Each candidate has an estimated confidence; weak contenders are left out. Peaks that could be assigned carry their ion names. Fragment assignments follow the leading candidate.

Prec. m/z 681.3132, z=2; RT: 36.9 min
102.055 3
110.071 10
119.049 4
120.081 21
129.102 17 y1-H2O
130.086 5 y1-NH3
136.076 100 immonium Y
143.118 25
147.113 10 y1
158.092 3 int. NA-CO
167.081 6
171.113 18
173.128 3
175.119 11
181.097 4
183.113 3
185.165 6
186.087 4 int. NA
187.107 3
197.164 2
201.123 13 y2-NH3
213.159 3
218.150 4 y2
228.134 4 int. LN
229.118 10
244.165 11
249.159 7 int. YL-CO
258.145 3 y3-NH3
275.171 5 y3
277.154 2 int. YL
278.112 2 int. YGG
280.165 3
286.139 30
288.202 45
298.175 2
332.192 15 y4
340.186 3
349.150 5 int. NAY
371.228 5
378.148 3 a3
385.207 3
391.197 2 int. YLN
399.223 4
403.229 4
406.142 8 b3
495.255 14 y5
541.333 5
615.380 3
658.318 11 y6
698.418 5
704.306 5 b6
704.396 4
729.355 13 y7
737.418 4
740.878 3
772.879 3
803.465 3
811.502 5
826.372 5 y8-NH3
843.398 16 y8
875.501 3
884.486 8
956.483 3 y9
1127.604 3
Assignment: [Gln->pyro-Glu]-QMYLNAYYGGAK
Assignment confidence: confident, 99%
PTMs: cyclisation to pyroglutamate on the N-terminus
Error: -0.2 ppm
Explained intensity: 49%
Cleavages seen: 9 of 11
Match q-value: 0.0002
Source protein: Aldehyde-alcohol dehydrogenase (Cthe_0423, A3DCI2)
Protein positions: 861-872
Species: Acetivibrio thermocellus
Residues the ladder does not order: Q1-Y3

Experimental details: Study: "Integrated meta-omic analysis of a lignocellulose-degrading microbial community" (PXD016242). Proteins were subjected to digestion with trypsin. The peptide ions were fragmented by HCD; the mass spectrometer was Q Exactive.